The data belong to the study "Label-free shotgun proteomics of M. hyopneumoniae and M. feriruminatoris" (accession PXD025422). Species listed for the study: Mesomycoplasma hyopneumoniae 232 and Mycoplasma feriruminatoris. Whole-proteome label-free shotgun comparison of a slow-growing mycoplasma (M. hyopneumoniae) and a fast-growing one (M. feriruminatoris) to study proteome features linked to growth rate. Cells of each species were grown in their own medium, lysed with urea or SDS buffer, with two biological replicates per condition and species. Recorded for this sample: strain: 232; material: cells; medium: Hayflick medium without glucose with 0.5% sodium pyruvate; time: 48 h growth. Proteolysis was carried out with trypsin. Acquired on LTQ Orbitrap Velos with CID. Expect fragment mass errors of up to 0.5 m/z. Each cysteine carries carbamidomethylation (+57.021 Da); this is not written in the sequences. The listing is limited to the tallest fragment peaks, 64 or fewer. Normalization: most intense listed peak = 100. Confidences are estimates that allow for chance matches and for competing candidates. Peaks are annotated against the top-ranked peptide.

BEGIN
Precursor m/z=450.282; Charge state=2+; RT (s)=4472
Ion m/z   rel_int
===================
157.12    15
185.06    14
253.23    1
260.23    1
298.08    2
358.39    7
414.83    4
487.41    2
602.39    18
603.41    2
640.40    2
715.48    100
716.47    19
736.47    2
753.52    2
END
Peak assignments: 260.23 -> y2 | 487.41 -> y4 | 602.39 -> y5 | 715.48 -> y6 | 358.39 -> y6^2+ | 414.83 -> y7^2+ | 185.06 -> b2 | 640.40 -> b6 | 753.52 -> b7 | 736.47 -> b7-NH3 | 157.12 -> a2 | 603.41 -> y5 isotope | 716.47 -> y6 isotope
Ranked matches:
1) AIIDNLLK, 99%
PTMs: none; Monoisotopic mass: 898.5488 Da; Bond coverage: 6 of 7; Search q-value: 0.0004; Source protein: Small ribosomal subunit protein bS6 (rpsF, Q600Z6); Peptide ends: one end was not made by the enzyme; Residues whose order the peaks leave open: N5-L6